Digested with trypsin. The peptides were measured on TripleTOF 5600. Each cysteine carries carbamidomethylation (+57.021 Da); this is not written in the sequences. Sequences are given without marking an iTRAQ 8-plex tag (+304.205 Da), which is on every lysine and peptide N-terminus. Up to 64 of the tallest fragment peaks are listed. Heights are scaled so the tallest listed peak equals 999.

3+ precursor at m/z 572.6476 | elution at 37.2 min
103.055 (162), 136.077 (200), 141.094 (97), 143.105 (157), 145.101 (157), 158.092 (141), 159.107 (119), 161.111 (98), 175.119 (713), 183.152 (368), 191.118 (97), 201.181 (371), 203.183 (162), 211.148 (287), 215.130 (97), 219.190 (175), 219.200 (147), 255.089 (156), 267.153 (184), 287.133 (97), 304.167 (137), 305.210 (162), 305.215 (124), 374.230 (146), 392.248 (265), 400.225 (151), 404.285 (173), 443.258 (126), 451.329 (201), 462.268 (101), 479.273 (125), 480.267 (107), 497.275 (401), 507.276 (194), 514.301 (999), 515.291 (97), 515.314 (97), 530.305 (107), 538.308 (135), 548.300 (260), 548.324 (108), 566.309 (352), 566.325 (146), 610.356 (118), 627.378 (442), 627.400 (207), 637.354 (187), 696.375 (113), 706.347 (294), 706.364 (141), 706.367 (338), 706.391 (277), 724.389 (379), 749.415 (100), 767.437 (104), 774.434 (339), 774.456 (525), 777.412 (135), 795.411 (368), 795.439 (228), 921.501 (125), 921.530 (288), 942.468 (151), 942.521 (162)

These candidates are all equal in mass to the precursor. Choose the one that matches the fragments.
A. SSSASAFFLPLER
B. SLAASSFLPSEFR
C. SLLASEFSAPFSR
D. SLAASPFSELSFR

Result: A, SSSASAFFLPLER. Matched b and y ions by option: 13 for A, 2 for B, 2 for C and 2 for D.

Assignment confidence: 99%
Assignments: 514.301: y4+, 175.119: y1+, 774.456: y6+, 627.378: y5+, 497.275: y4-NH3+, 724.389: b5+, 795.411: b6+, 566.309: b3+, 706.367: b5-H2O+, 921.530: y7+, 392.248: b1+, 548.300: b3-H2O+, 637.354: b4+, 942.468: b7+, 400.225: y3-NH3+, 158.092: y1-NH3+, 304.167: y2+, 538.308: a3+, 777.412: b6-H2O+, 479.273: b2+, 305.215: tag ion, 610.356: y5-NH3+, 287.133: y2-NH3+